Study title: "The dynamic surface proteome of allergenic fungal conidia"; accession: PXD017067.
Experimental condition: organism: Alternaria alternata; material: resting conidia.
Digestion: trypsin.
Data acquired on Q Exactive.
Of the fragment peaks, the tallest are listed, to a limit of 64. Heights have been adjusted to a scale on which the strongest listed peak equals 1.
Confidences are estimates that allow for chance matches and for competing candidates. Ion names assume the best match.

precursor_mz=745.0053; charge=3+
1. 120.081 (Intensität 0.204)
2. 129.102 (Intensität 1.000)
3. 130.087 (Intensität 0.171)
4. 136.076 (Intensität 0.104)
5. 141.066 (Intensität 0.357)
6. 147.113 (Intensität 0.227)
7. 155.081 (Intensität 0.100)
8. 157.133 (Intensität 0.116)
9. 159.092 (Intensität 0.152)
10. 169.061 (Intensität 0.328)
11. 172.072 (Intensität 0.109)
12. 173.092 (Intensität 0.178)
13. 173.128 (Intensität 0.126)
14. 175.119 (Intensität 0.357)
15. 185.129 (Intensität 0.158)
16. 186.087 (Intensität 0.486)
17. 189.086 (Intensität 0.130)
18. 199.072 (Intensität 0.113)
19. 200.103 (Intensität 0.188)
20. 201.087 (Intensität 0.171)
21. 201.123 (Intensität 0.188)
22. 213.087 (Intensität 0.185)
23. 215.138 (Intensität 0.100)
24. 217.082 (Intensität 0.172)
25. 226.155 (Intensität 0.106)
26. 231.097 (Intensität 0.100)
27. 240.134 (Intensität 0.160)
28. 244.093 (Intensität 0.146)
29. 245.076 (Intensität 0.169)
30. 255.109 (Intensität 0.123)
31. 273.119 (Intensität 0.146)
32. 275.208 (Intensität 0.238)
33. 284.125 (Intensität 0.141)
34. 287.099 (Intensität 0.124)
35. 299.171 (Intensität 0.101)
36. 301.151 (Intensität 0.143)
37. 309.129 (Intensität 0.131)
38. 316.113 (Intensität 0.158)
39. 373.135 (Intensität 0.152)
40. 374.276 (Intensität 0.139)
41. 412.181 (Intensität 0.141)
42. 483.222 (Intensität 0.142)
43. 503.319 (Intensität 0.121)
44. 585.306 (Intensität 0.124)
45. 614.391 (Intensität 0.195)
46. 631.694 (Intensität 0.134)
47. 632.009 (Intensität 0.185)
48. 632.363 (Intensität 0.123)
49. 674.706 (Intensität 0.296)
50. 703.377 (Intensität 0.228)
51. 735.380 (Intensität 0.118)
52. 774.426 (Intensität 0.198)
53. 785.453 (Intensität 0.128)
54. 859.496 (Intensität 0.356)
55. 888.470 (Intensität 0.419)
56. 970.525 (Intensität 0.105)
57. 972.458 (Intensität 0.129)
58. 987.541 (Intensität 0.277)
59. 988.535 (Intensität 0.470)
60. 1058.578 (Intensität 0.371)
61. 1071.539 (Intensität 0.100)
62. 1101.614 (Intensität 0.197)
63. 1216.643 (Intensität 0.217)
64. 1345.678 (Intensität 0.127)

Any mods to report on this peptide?
Modifications to report: none.

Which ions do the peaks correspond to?
147.113 is y1; 275.208 is y2; 374.276 is y3; 503.319 is y4; 632.363 is y5; 859.496 is y7; 988.535 is y8; 1101.614 is y9; 1216.643 is y10; 1345.678 is y11; 186.087 is b2; 273.119 is b3; 129.102 is y1-H2O; 130.087 is y1-NH3; 970.525 is y8-H2O; 169.061 is b2-NH3; 255.109 is b3-H2O; 287.099 is int NGD; 316.113 is int DEA; 373.135 is int NEE

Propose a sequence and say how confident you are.
ANSENGDEAEDLELNEEVKK (confidence 99%)

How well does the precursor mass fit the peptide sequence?
From the calculated m/z, 745.0083, an error of -4.0 ppm follows.

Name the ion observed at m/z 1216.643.
m/z 1216.643 = y10; the last 10 residues (DLELNEEVKK), charge 1+.